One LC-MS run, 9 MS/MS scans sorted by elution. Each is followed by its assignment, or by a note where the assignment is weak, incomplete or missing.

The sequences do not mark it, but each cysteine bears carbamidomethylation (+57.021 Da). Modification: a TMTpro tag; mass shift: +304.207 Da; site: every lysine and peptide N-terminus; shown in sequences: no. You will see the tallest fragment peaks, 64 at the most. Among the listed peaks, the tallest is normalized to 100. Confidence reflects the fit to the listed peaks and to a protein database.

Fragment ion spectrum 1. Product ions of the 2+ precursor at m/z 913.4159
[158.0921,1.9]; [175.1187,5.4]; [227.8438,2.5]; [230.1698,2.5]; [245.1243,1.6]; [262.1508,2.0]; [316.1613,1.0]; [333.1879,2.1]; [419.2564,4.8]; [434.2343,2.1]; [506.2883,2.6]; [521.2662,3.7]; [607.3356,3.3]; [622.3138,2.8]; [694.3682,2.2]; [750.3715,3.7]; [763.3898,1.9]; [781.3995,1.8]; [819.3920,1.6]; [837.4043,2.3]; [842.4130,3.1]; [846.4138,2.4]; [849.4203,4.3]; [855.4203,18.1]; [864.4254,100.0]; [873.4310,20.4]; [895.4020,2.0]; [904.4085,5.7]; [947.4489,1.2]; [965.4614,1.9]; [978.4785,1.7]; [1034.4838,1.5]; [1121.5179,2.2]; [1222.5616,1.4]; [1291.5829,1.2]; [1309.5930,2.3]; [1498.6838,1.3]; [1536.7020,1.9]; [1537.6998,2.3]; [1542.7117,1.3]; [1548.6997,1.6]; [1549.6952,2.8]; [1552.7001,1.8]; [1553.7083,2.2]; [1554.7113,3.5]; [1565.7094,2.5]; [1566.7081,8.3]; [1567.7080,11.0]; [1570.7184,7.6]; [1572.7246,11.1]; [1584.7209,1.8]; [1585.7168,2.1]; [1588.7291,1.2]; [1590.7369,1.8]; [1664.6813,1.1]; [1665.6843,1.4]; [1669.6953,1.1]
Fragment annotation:
175.1187  y1 +R
262.1508  y2 +S
333.1879  y3 +A
434.2343  y4 +T
521.2662  y5 +S
622.3138  y6 +T
750.3715  y7 +Q
837.4043  y8 +S
965.4614  y9 +Q
419.2564  b1 +N
506.2883  b2 +S
607.3356  b3 +T
694.3682  b4 +S
158.0921  y1-NH3
245.1243  y2-NH3
316.1613  y3-NH3
819.3920  y8-H2O
947.4489  y9-H2O
1034.4838  y10-H3PO4
1121.5179  y11-H3PO4
1222.5616  y12-H3PO4
1309.5930  y13-H3PO4
763.3898  b5-H3PO4
978.4785  b7-H3PO4
864.4254  precursor-H3PO4++
904.4085  precursor-H2O++
Peptide: NSTSS(ph)QSQTSTASR
Probability correct: 60%
Lower-ranked matches: NSTSSQS(ph)QTSTASR, 35%
The doubt is over which residue is modified.
Protein match: Pre-mRNA 3'-end-processing factor FIP1 (FIP1L1, Q6UN15) | Taxon: Homo sapiens | Measured neutral mass: 1824.817 Da

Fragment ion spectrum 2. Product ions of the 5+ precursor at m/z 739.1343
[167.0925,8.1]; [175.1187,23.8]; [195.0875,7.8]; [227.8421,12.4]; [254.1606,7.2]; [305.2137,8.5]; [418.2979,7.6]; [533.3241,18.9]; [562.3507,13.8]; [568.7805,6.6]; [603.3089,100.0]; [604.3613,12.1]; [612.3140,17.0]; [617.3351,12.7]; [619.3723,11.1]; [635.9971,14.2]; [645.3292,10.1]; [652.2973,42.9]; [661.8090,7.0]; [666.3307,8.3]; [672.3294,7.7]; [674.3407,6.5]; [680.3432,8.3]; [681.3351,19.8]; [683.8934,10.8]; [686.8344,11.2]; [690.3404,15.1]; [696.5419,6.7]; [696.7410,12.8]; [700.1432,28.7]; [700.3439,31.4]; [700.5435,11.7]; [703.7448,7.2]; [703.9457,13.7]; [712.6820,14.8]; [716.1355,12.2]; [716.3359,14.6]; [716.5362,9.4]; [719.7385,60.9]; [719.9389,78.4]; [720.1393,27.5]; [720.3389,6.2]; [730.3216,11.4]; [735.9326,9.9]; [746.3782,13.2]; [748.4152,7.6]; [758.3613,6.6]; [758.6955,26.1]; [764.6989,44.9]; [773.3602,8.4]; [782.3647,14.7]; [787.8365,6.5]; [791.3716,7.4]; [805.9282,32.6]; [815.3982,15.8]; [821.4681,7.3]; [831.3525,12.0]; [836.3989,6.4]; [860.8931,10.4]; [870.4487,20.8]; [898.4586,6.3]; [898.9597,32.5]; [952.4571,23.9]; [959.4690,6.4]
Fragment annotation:
175.1187  y1 +R
617.3351  y6
746.3782  y7 +E
652.2973  y11++
418.2979  b1 +I
533.3241  b2 +D
604.3613  b3 +A
562.3507  b5++ +SK
619.3723  b6++ +N
683.8934  b7++ +E
748.4152  b8++ +E
805.9282  b9++ +D
870.4487  b10++ +E
898.9597  b11++ +G
645.3292  b12+++ +H
674.3407  b13+++ +S
815.3982  y8-H3PO4
952.4571  y9-H3PO4
603.3089  y11-H3PO4++
730.3216  y13-H3PO4++
305.2137  whole tag
Peptide: IDASKNEEDEGHSNSS(ph)PRHS(ph)EAATAQR
Probability correct: 85%
Monoisotopic mass: 3690.6558 Da | Share of listed intensity explained: 40% | Protein match: Heterogeneous nuclear ribonucleoprotein D0 (HNRNPD, Q14103) | Taxon: Homo sapiens | Measured neutral mass: 3690.635 Da

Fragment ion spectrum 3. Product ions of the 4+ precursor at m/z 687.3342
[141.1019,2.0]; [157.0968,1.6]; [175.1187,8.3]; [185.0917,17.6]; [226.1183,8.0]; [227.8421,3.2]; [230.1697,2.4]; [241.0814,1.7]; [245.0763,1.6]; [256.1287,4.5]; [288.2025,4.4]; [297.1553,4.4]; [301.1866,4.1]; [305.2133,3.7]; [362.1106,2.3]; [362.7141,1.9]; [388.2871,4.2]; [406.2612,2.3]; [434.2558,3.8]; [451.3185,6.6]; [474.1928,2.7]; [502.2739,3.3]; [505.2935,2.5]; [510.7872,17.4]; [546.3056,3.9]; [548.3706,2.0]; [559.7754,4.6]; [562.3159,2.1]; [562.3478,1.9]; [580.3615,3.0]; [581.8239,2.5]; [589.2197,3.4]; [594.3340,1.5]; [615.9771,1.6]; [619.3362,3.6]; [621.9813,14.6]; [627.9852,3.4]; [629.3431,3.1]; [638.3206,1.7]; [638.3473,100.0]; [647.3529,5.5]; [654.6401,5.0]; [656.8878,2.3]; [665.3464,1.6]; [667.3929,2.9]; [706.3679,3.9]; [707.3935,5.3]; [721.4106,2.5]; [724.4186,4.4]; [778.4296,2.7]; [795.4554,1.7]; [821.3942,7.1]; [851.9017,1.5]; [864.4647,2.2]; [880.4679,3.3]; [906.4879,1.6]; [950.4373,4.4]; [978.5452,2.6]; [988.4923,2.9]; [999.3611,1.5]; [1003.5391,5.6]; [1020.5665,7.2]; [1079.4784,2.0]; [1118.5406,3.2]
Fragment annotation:
451.3185  y1 +K
580.3615  y2 +E
667.3929  y3 +S
434.2558  b1 +E
505.2935  b2 +A
562.3159  b3 +G
619.3362  b4 +G
706.3679  b5 +S
821.3942  b6 +D
950.4373  b7 +E
1079.4784  b8 +E
562.3478  y2-H2O
880.4679  y6-H3PO4
656.8878  y7-H3PO4++
721.4106  y8-H3PO4++
406.2612  a1
305.2133  whole tag
Peptide: EAGGSDEEQEKGS(ph)SSEK
Probability correct: 50%
Lower-ranked matches: EAGGSDEEQEKGSS(ph)SEK, 45%
The doubt is over which residue is modified.
Protein match: RNA polymerase II-associated factor 1 homolog (PAF1, Q8N7H5) | Taxon: Homo sapiens | Measured neutral mass: 2745.308 Da

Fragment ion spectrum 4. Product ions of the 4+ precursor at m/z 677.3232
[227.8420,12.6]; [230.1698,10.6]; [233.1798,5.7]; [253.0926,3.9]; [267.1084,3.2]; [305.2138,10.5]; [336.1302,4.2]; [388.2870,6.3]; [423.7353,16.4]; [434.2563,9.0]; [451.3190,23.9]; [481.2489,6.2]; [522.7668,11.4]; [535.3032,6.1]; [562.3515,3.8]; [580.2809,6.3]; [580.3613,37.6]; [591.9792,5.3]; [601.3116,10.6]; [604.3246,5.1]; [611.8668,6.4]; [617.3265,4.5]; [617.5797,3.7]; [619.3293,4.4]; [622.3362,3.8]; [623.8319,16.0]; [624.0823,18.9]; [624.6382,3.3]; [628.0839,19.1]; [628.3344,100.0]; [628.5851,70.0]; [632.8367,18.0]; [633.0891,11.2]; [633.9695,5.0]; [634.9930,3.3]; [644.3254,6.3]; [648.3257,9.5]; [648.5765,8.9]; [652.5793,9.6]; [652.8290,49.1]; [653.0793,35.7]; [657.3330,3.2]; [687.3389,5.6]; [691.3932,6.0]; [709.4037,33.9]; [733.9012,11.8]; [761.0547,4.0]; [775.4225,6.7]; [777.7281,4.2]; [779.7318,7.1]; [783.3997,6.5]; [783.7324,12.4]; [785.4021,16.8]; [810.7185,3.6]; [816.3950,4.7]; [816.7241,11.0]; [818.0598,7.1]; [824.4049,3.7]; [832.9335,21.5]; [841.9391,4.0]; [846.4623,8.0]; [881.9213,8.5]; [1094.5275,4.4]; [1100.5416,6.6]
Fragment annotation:
451.3190  y1 +K
580.3613  y2 +E
709.4037  y3 +E
846.4623  y4 +H
423.7353  y4++
481.2489  y5++ +D
434.2563  b1 +E
535.3032  b2 +T
622.3362  b3 +S
562.3515  y2-H2O
691.3932  y3-H2O
522.7668  y6-H3PO4++
580.2809  y7-H3PO4++
604.3246  b3-H2O
611.8668  b6-H3PO4++
733.9012  b8-H3PO4++
824.4049  b9-H3PO4++
881.9213  b10-H3PO4++
652.8290  precursor-H3PO4++++
305.2138  whole tag
653.0793  precursor-H3PO4++++ M+1
Peptide: ETSVS(ph)KEDT(ph)DHEEK
Probability correct: 70%
Lower-ranked matches: ETS(ph)VSKEDT(ph)DHEEK, 25%
The doubt is over which residue is modified.
Protein match: PC4 and SFRS1-interacting protein (PSIP1, O75475) | Taxon: Homo sapiens | Measured neutral mass: 2705.264 Da

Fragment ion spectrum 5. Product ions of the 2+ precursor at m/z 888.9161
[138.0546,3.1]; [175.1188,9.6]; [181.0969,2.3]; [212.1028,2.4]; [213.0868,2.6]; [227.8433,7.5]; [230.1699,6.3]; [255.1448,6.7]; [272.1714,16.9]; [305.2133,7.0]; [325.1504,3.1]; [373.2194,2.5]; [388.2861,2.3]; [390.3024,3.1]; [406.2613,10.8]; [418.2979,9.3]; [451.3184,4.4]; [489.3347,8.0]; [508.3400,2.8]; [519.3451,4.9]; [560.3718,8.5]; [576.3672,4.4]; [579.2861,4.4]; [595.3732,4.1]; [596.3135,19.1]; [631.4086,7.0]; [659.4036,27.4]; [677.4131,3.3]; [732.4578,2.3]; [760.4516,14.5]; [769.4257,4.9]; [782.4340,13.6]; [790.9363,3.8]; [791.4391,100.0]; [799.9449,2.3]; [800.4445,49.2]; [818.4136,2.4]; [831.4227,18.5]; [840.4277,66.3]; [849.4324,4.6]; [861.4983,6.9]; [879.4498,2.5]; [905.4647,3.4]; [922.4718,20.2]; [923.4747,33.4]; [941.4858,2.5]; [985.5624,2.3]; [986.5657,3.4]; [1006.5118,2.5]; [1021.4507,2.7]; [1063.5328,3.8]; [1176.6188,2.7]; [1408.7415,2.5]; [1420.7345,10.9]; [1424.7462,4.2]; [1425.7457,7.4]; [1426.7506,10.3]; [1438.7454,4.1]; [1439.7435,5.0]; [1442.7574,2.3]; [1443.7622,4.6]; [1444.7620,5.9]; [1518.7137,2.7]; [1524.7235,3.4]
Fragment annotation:
175.1188  y1 +R
272.1714  y2 +P
373.2194  y3 +T
406.2613  b1 +T
519.3451  b2 +L
576.3672  b3 +G
255.1448  y2-NH3
596.3135  y6-H3PO4
922.4718  y9-H3PO4
659.4036  b4-H3PO4
985.5624  b7-H3PO4
305.2133  whole tag
Peptide: TLGT(ph)PTQPGS(ph)TPR
Probability correct: 80%
Lower-ranked matches: TLGT(ph)PTQPGST(ph)PR, 15%
The doubt is over which residue is modified.
Protein match: Nucleoporin NUP35 (NUP35, Q8NFH5) | Taxon: Homo sapiens | Measured neutral mass: 1775.818 Da

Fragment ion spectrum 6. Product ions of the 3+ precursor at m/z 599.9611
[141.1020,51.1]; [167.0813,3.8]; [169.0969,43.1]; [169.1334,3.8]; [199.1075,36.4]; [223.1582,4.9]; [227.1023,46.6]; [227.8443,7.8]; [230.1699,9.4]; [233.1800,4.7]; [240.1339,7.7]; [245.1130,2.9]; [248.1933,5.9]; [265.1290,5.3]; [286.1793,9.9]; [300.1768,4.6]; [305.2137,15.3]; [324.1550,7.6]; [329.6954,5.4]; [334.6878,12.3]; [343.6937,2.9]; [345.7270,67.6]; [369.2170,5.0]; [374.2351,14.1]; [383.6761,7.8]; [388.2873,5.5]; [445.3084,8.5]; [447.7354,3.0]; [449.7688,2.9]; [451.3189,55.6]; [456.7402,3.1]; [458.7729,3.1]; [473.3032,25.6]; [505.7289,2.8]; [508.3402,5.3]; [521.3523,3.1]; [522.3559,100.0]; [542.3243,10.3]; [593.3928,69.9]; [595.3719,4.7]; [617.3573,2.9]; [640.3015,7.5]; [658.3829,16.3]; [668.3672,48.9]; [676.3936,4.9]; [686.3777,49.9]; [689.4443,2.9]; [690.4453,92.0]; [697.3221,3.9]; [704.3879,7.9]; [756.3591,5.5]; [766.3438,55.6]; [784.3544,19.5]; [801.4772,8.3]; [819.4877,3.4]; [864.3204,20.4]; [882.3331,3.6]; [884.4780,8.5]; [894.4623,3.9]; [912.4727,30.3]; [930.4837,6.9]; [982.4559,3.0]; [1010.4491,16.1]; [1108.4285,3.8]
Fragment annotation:
451.3189  y1 +K
522.3559  y2 +A
593.3928  y3 +A
690.4453  y4 +P
345.7270  y4++
819.4877  y5 +E
458.7729  y6++ +P
882.3331  b5
1108.4285  b7 +PE
801.4772  y5-H2O
449.7688  y6-H2O++
473.3032  b2-H3PO4
640.3015  b3-H3PO4
697.3221  b4-H3PO4
784.3544  b5-H3PO4
864.3204  b5-H2O
1010.4491  b7-H3PO4
141.1020  PA-CO internal
169.0969  PA internal
199.1075  PE-CO internal
227.1023  PE internal
240.1339  PAA internal
324.1550  PEP internal
305.2137  whole tag
Peptide: S(ph)VS(ph)GSPEPAAK
Probability correct: 55%
Lower-ranked matches: S(ph)VSGS(ph)PEPAAK, 40%
The doubt is over which residue is modified.
Protein match: Serine/arginine repetitive matrix protein 1 (SRRM1, Q8IYB3) | Taxon: Homo sapiens | Measured neutral mass: 1796.861 Da

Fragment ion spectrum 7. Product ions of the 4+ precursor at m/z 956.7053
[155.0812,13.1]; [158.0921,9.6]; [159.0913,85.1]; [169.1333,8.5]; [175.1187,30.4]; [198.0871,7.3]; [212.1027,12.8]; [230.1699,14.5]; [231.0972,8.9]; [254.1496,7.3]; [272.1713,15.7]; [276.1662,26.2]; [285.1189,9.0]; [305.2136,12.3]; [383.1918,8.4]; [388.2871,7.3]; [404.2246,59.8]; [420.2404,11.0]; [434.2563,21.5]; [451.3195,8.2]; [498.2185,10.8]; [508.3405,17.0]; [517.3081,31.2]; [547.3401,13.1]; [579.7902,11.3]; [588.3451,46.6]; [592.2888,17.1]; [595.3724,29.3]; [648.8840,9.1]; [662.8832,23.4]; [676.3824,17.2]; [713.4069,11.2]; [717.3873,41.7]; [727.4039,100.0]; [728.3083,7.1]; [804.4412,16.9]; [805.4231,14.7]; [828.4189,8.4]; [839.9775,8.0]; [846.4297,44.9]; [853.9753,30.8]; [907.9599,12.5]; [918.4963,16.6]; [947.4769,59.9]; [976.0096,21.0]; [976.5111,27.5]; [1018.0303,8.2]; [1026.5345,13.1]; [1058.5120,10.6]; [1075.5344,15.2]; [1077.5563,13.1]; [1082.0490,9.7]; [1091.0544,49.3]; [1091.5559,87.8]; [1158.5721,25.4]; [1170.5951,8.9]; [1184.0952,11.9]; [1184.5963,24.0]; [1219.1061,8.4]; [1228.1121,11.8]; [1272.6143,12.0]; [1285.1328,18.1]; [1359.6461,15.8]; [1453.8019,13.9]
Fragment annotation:
175.1187  y1 +R
276.1662  y2 +T
404.2246  y3 +Q
517.3081  y4 +I
588.3451  y5 +A
717.3873  y6 +E
846.4297  y7 +E
947.4769  y8 +T
1075.5344  y9 +Q
434.2563  b1 +E
547.3401  b2 +I
676.3824  b3 +E
805.4231  b4 +E
662.8832  b6++ +SK
1453.8019  b7 +E
727.4039  b7++
804.4412  b9++ +PG
853.9753  b10++ +V
918.4963  b11++ +E
976.0096  b12++ +D
1026.5345  b13++ +T
1091.0544  b14++ +E
1184.0952  b15++ +W
158.0921  y1-NH3
828.4189  y7-H2O
1058.5120  y9-NH3
1158.5721  y10-H3PO4
579.7902  y10-H3PO4++
1272.6143  y11-H3PO4
1359.6461  y12-H3PO4
1082.0490  b14-H2O++
1219.1061  b16-NH3++
155.0812  PG internal
231.0972  TE internal
254.1496  PGV internal
383.1918  EPGV internal
498.2185  PGVED internal
159.0913  imm(W)
305.2136  whole tag
976.5111  b12++ M+1
1091.5559  b14++ M+1
1184.5963  b15++ M+1
Peptide: EIEESKEPGVEDTEWSNT(ph)QTEEAIQTR
Probability correct: 99%
Monoisotopic mass: 3822.7970 Da | Share of listed intensity explained: 81% | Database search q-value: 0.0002 | Protein match: Serine/threonine-protein kinase VRK1 (VRK1, Q99986) | Taxon: Homo sapiens | Measured neutral mass: 3822.792 Da

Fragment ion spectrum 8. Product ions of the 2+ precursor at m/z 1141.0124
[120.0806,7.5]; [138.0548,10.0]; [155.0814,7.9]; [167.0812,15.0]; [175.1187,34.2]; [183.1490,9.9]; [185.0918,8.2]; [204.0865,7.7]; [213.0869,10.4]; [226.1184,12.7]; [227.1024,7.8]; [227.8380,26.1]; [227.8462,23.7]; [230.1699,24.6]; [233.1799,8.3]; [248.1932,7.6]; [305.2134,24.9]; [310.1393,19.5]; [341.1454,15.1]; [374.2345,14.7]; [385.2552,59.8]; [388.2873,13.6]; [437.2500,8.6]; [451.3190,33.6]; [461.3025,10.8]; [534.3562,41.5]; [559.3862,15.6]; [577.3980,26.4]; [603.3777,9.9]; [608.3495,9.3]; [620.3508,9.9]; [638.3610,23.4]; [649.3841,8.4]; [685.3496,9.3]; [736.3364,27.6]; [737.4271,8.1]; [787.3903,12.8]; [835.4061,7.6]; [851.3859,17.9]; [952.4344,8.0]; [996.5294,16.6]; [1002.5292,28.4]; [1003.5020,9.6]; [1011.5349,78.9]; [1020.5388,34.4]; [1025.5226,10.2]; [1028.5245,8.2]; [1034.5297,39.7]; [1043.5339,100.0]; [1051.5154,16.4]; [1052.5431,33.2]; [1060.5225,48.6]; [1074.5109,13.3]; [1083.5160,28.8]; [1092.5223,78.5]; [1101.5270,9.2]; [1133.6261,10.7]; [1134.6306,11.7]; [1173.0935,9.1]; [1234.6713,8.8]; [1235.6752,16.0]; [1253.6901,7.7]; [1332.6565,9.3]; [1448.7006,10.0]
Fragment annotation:
175.1187  y1 +R
385.2552  y3 +PL
736.3364  y6 +PSS(ph)
835.4061  y7 +V
1332.6565  y12
638.3610  y6-H3PO4
737.4271  y7-H3PO4
1133.6261  y11-H3PO4
1234.6713  y12-H3PO4
851.3859  b6-H3PO4
952.4344  b7-H3PO4
305.2134  whole tag
1134.6306  y11-H3PO4 M+1
Peptide: S(ph)M(ox)GTGDTPGLEVPSS(ph)PLR
Probability correct: 85%
Monoisotopic mass: 2280.0071 Da | Share of listed intensity explained: 19% | Protein match: Zinc finger C3HC-type protein 1 (ZC3HC1, Q86WB0) | Taxon: Homo sapiens | Measured neutral mass: 2280.010 Da

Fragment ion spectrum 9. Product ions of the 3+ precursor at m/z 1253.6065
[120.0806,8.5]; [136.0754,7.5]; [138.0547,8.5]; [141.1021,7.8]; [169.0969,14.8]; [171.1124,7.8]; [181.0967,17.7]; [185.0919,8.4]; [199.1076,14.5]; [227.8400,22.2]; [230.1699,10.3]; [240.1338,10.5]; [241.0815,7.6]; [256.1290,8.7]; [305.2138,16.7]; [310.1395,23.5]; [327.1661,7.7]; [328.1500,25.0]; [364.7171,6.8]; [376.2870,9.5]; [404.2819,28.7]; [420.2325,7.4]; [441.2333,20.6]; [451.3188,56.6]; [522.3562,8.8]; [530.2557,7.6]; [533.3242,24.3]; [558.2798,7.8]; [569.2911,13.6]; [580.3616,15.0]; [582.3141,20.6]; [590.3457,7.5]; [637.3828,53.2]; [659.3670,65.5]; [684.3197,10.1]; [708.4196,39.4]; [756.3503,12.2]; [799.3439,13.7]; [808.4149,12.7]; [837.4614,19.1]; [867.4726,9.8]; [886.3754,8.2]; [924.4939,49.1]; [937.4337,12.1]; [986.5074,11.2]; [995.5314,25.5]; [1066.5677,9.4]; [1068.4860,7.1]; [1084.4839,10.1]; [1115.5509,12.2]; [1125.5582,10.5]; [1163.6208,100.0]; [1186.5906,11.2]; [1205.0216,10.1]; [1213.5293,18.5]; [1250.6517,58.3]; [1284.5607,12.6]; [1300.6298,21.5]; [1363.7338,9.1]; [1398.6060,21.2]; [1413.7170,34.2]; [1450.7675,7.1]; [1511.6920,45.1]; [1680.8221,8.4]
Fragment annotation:
451.3188  y1 +K
580.3616  y2 +E
637.3828  y3 +G
708.4196  y4 +A
837.4614  y5 +E
924.4939  y6 +S
995.5314  y7 +A
1066.5677  y8 +A
1163.6208  y9 +P
582.3141  y9++
1250.6517  y10 +S
1363.7338  y11 +L
1450.7675  y12 +S
404.2819  b1 +V
533.3242  b2 +E
590.3457  b3 +G
1084.4839  b7
1213.5293  b8 +E
1284.5607  b9 +A
1398.6060  b10 +N
1511.6920  b11 +L
659.3670  b4-H3PO4
937.4337  b6-H2O
986.5074  b7-H3PO4
1115.5509  b8-H3PO4
1186.5906  b9-H3PO4
1300.6298  b10-H3PO4
1413.7170  b11-H3PO4
376.2870  a1
141.1021  PA-CO internal
169.0969  PA internal
171.1124  PT-CO internal
181.0967  PT-H2O internal
185.0919  SP internal
199.1076  PT internal
240.1338  PAA internal
256.1290  SPA internal
310.1395  PTE-H2O internal
327.1661  SPAA internal
328.1500  PTE internal
441.2333  LPTE internal
569.2911  PTELQ internal
684.3197  PTELQD internal
305.2138  whole tag
Peptide: VEGS(ph)PTEEANLPTELQDNSLSPAASEAGEK
Probability correct: 99%
Monoisotopic mass: 3757.8068 Da | Share of listed intensity explained: 84% | Protein match: Lipopolysaccharide-responsive and beige-like anchor protein (LRBA, P50851) | Taxon: Homo sapiens | Measured neutral mass: 3757.798 Da

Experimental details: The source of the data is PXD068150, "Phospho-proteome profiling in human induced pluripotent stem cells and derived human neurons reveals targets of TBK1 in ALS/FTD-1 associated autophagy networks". The sample is from Homo sapiens. The sample: method: TMTpro 18-plex, Orbitrap HCD MS2. The protein sample was treated with trypsin for digestion. The method of fragmentation was HCD.